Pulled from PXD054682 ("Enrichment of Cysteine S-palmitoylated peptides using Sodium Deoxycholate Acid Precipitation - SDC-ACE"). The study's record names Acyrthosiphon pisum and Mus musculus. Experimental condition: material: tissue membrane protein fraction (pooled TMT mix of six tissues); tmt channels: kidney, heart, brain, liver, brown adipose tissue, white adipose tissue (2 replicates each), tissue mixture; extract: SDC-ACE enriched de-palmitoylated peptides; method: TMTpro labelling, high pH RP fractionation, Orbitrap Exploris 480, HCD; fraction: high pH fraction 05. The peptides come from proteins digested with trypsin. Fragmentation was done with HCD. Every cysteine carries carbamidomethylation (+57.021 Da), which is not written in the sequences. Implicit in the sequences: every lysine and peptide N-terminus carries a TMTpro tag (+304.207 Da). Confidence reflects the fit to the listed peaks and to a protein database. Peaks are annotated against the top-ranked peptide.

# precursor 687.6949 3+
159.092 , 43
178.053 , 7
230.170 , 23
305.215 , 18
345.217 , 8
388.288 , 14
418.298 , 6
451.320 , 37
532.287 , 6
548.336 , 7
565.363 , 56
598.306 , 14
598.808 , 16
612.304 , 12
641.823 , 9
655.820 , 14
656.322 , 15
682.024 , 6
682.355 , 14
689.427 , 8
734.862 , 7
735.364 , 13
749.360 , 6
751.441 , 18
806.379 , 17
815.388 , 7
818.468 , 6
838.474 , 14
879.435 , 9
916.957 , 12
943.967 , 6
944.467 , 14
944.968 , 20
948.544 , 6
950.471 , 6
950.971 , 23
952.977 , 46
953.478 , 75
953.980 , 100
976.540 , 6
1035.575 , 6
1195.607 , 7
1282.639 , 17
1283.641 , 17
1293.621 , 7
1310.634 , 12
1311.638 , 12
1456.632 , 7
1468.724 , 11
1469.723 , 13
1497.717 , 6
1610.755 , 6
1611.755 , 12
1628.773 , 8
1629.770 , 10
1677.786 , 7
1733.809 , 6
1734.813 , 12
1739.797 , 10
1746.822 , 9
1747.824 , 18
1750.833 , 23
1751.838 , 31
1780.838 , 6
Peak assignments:
mz,ion
451.32,y(1)
565.36,y(2)
751.44,y(3)
838.47,y(4)
418.30,b(1)
689.43,b(3)
345.22,b(3)^2+
818.47,b(4)
976.54,b(6)
532.29,b(7)^2+
612.30,b(8)^2+
1310.63,b(9)
655.82,b(9)^2+
1610.76,b(11)
548.34,y(2)-NH3
948.54,a(6)
1282.64,a(9)
682.02,p-NH3^3+
159.09,imm(W)
305.22,cleaved tag
656.32,b(9)^2+ 13C
682.36,p-NH3^3+ 13C
1283.64,a(9) 13C
1311.64,b(9) 13C
1611.76,b(11) 13C
Putative IDs:
* IRDESASCSWNK (99%)
Molecular formula: C75[13C]14H143N21[15N]4O28S
Theoretical neutral mass: 2060.0606 Da
Matched intensity: 37%
Cleavages seen: 9 of 11
Source protein: Xylulose kinase (Xylb, Q3TNA1)
Residues whose order the peaks leave open: R2-D3, S5-A6